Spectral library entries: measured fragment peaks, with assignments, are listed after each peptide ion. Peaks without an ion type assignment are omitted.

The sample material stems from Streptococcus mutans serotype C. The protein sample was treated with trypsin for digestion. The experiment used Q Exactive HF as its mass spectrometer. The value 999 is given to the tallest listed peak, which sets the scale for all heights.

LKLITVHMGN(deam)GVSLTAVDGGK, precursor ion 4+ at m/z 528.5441
647.334 : 999 (y7) | 261.155 : 805 (y3)
546.290 : 687 (y6) | 475.251 : 645 (y5)
376.182 : 613 (y4) | 242.186 : 371 (b2)
173.129 : 313 (int TV-CO) | 187.144 : 290 (int IT-CO)
147.113 : 259 (y1) | 204.135 : 216 (y2)
355.271 : 211 (b3) | 173.093 : 171 (int TA)
829.447 : 168 (y9-H2O) | 145.098 : 167 (int TA-CO)
201.124 : 163 (int TV) | 676.375 : 148 (b13²⁺)
583.324 : 144 (b11²⁺) | 186.124 : 142 (y2-H2O)
667.369 : 132 (b13-H2O²⁺) | 847.448 : 80 (y9)
215.139 : 73 (int IT) | 269.106 : 60 (int HM)
197.128 : 59 (int IT-H2O) | 171.113 : 57 (int AV)
Certainty: highly likely, 85%

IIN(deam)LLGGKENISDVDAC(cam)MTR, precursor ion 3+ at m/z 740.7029
342.202 : 999 (b3) | 199.180 : 936 (a2)
1054.417 : 847 (y9) | 753.303 : 728 (y6)
638.273 : 657 (y5) | 967.390 : 434 (y8)
227.176 : 426 (b2) | 175.119 : 410 (y1)
852.370 : 380 (y7) | 1281.539 : 318 (y11)
1410.583 : 298 (y12) | 455.283 : 266 (b4)
567.234 : 239 (y4) | 883.411 : 132 (y16²⁺)
1053.591 : 117 (b10) | 826.873 : 103 (y15²⁺)
243.144 : 103 (int GGK) | 399.222 : 103 (int N(deam)LLG)
Certainty: almost certain, 99%